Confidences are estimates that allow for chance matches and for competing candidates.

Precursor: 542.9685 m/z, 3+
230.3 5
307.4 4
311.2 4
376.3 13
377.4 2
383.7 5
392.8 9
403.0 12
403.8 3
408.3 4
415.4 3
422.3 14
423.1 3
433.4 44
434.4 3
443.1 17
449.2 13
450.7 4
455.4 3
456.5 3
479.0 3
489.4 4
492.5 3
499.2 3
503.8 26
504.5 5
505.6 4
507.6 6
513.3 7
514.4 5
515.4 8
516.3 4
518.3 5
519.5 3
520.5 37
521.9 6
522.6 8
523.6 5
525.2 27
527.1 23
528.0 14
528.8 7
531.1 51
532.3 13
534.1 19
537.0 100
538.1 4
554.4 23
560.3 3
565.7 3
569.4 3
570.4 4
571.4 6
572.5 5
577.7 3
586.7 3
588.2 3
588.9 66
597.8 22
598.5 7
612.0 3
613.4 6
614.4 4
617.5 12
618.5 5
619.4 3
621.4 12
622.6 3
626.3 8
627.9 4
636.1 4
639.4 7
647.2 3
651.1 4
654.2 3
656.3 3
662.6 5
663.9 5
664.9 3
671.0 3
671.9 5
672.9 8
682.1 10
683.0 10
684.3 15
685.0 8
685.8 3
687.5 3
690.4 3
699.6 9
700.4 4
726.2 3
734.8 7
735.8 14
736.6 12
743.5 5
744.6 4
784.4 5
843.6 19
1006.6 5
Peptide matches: {"[TMT6plex]-C[Carbamidomethyl]SPIGVYTSGK[TMT6plex]": "very high"}
Elemental formula: C66[13C]8H121N15[15N]2O21S; Share of listed intensity explained: 44%; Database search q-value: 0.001; Precursor neutral mass: 1625.884 Da
Peak assignments: {"prec-H2O+++": 537.0, "b9-H2O++": 588.9, "y2": 433.4, "y3": 520.5, "b7++": 503.8, "b8++": 554.4, "b9++": 597.8, "b6": 843.6, "b6++": 422.3, "y1": 376.3, "y4": 621.4, "b10-H2O++": 617.5, "y5++": 392.8, "b10++": 626.3, "y5": 784.4, "b7": 1006.6, "y2 13C": 434.4, "b4": 687.5, "y2-H2O": 415.4, "y4 13C": 622.6, "y1 13C": 377.4}

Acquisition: Sample species: Homo sapiens. Cleavage enzyme: trypsin. Fragment spectra were generated by CID and measured on Orbitrap Fusion Lumos. Fragment masses are of low resolution, good to about 0.5 m/z.